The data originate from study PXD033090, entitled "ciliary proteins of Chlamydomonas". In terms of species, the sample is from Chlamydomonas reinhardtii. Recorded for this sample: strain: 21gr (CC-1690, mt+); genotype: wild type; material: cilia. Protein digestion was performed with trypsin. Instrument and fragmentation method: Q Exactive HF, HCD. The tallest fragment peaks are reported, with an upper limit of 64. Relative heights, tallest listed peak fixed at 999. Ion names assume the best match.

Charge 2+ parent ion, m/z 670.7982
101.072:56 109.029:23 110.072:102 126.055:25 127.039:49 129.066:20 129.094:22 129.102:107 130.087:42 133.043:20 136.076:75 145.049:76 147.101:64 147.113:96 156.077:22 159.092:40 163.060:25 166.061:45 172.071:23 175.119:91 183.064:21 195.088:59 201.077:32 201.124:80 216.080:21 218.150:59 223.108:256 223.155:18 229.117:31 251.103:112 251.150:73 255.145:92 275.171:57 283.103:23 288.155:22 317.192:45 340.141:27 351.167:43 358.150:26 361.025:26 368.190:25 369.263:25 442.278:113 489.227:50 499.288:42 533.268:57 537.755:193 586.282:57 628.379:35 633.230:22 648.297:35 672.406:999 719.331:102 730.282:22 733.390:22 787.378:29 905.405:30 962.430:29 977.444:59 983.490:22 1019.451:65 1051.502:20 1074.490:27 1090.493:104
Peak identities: 175.119 = y1; 317.192 = y3; 533.268 = y5; 648.297 = y6; 719.331 = y7; 905.405 = y8; 962.430 = y9; 1019.451 = y10; 1090.493 = y11; 251.103 = b2; 351.167 = y7-H2O++; 223.108 = a2; 136.076 = immonium Y; 159.092 = immonium W
Possible sequences:
#1 SYAGGWADTDAAR - secure, 99%
Elemental formula: C57H81N17O21 | Mass error: +1.9 ppm | Backbone bonds with an ion: 9 of 12 | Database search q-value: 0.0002 | From protein: MYND-type domain-containing protein (CHLRE_02g087000v5, A0A2K3E0Z5) | Residues: 141-153 | Order not shown by the fragments: S1-Y2, T9-D10